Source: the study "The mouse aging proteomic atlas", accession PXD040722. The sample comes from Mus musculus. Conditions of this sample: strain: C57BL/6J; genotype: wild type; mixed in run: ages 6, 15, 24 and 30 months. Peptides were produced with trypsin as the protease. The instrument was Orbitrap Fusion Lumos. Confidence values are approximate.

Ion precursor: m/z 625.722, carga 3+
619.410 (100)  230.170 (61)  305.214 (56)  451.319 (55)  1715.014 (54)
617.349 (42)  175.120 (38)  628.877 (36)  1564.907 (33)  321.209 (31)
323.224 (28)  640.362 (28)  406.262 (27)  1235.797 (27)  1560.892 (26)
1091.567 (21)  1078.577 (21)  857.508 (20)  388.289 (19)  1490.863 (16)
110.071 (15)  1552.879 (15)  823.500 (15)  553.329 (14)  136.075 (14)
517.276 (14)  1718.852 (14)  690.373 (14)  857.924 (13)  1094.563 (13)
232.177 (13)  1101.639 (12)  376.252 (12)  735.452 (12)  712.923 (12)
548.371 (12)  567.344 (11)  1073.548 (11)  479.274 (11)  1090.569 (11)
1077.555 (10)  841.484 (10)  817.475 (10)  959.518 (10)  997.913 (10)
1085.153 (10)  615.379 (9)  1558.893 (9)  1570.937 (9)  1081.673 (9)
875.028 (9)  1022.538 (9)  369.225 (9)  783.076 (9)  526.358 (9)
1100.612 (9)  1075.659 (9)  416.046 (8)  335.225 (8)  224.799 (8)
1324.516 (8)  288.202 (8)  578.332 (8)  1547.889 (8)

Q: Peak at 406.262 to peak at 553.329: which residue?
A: The match is phenylalanine (F): gap 147.067, residue mass 147.068.

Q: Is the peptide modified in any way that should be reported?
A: Yes. The peptide carries the following: a TMTpro tag on the N-terminus, a TMTpro tag on K6 and a TMTpro tag on K9.

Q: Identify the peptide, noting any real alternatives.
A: [TMTpro]-TFSPSK[TMTpro]PAK[TMTpro]
Estimated confidence: firm, 98%

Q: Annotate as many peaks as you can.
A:
| m/z | ion |
|---|---|
| 619.410 | y3 |
| 305.214 | intact tag |
| 451.319 | y1 |
| 628.877 | b6++ |
| 640.362 | b3 |
| 406.262 | b1 |
| 1235.797 | y6 |
| 553.329 | b2 |
| 735.452 | y8++ |
| 712.923 | b8++ |
| 526.358 | y4++ |